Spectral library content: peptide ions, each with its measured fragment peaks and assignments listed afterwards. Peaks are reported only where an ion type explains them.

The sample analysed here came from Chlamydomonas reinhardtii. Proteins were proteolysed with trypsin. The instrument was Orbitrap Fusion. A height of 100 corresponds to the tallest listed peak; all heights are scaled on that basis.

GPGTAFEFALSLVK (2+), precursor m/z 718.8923
120.0808: 18 [F immonium]
127.0864: 100 [a2]
129.1024: 19 [y1-H2O]
130.0863: 21 [y1-NH3]
147.1126: 40 [y1]
155.0813: 90 [b2]
173.0916: 7 [internal-TA]
201.1231: 5 [internal-LS]
212.1023: 57 [b3]
238.1181: 56 [internal-PGT-H2O]
246.1799: 33 [y2]
256.1288: 15 [internal-PGT]
277.1181: 6 [internal-FE]
285.1563: 28 [a4]
295.1397: 47 [b4-H2O]
313.1493: 30 [b4]
359.2646: 16 [y3]
366.1752: 57 [b5-H2O]
384.1864: 16 [b5]
424.1855: 8 [internal-FEF]
446.2975: 47 [y4]
495.2226: 17 [internal-AFEF]
513.2460: 17 [b6-H2O]
559.3798: 29 [y5]
630.4135: 34 [y6]
777.4849: 52 [y7]
888.5219: 6 [y8-H2O]
906.5302: 46 [y8]
1053.5946: 97 [y9]
1060.5122: 7 [b11-H2O]
1124.6339: 59 [y10]
1225.6753: 7 [y11]
1226.6744: 8 [y11 isotope]
1282.7083: 32 [y12]
Estimated probability: 99%